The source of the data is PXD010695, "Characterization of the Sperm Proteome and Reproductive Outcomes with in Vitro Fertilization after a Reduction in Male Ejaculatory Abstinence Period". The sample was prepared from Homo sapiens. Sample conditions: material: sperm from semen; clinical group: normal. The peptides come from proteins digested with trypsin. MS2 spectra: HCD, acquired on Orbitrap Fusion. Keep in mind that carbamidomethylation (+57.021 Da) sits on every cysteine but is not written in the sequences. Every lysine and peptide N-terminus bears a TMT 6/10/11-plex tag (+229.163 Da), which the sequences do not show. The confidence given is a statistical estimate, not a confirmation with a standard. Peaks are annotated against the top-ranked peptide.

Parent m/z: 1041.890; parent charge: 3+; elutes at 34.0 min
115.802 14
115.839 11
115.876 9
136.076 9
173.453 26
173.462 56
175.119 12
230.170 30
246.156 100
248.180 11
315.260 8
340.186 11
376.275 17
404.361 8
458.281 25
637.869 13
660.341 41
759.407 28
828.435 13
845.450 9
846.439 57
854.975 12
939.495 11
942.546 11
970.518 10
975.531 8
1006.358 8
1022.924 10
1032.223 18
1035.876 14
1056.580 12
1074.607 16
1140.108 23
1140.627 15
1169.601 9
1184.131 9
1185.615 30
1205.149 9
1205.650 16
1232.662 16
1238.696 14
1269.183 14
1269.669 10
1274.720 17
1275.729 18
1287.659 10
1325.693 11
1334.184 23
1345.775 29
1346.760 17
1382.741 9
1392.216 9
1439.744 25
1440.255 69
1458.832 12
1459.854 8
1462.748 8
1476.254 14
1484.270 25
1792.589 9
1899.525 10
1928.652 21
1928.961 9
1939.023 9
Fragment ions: 175.119 y1, 246.156 y2, 1074.607 y7, 1274.720 y9, 637.869 y9++, 1345.775 y10, 1458.832 y11, 854.975 y13++, 1939.023 y15, 1232.662 y20++, 458.281 b2, 660.341 b4, 759.407 b5, 846.439 b6, 1056.580 b8, 1185.615 b9, 1325.693 b20++, 1439.744 b22++, 828.435 b6-H2O, 315.260 a1, 1035.876 precursor-H2O+++, 340.186 internal-PLE, 136.076 immonium Y, 230.170 whole tag, 1275.729 y9 isotope, 1440.255 b22++ isotope
ID: LDSDVSPLETESYLASLKENIDAR
Certainty: 99%
Elemental formula: C130[13C]8H225N31[15N]2O48
Bond coverage: 14 of 23
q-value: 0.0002
Protein: Ropporin-1-like protein (ROPN1L, Q96C74)
Protein positions: 178-201
Protein's organism: Homo sapiens